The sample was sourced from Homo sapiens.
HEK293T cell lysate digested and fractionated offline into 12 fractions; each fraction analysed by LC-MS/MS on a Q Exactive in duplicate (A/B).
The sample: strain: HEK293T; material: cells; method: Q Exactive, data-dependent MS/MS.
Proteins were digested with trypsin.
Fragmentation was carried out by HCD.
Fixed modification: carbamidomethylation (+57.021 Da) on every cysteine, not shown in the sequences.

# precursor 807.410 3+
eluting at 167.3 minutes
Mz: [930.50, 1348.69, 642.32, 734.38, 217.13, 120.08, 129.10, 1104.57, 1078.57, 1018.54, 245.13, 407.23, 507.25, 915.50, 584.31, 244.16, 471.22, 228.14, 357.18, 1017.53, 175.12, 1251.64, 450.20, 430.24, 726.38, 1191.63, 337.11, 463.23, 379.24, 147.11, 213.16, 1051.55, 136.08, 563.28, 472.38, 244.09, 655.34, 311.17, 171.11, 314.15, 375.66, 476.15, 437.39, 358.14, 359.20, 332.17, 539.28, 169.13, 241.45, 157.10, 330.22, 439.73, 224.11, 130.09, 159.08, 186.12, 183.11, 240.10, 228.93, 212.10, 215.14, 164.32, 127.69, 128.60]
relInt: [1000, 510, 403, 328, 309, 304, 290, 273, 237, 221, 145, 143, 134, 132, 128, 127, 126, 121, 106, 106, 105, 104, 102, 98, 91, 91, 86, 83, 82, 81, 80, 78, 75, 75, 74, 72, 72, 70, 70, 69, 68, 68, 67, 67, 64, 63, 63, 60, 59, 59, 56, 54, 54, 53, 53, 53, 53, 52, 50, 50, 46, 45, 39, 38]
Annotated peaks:
immonium F 120.08
internal AS 159.08
y1 175.12
b2 228.14
internal NE 244.09
y5-H2O^2+ 245.13
internal PVN 311.17
b3 357.18
b4 471.22
y5 507.25
b5 584.31
b6 655.34
b7 726.38
y7 734.38
y9 930.50
y10 1017.53
y11 1104.57
y12 1251.64
y13 1348.69
Putative IDs:
1. INENIAAASSTPFSSPVNLSTSGR - 99%
Calculated monoisotopic mass: 2419.1979 Da; Source protein: Bromodomain adjacent to zinc finger domain protein 2B (BAZ2B, Q9UIF8); Location: 519-542; Protein's organism: Homo sapiens